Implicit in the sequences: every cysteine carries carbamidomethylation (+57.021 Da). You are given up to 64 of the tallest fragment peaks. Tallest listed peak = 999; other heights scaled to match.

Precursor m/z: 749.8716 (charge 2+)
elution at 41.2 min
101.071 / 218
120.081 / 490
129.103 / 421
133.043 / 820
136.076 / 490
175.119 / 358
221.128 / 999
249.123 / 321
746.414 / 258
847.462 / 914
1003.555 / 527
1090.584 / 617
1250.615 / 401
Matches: {"TFCSGVTSTVNVAR": "fairly high, 90%"}
Calculated mass: 1497.7246 Da | Precursor mass error: +2.7 ppm | Intensity explained: 83% | Backbone bonds with an ion: 6 of 13 | Species: Equus caballus | Precursor neutral mass: 1497.729 Da | Residues whose order the peaks leave open: T1-F2, G5-V6, S8-A13
Labelled peaks:
101.071 / 218 [none]
120.081 / 490 [imm(F)]
129.103 / 421 [none]
133.043 / 820 [imm(C(cam))]
136.076 / 490 [none]
175.119 / 358 [y1]
221.128 / 999 [a2]
249.123 / 321 [b2]
746.414 / 258 [y7]
847.462 / 914 [y8]
1003.555 / 527 [y10]
1090.584 / 617 [y11]
1250.615 / 401 [y12]

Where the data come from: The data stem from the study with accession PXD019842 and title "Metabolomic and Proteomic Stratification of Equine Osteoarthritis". Source species: Equus caballus. Sample details: material: synovial fluid; extract: ProteoMiner depleted. The digest was prepared with trypsin. Acquisition was done on Q Exactive.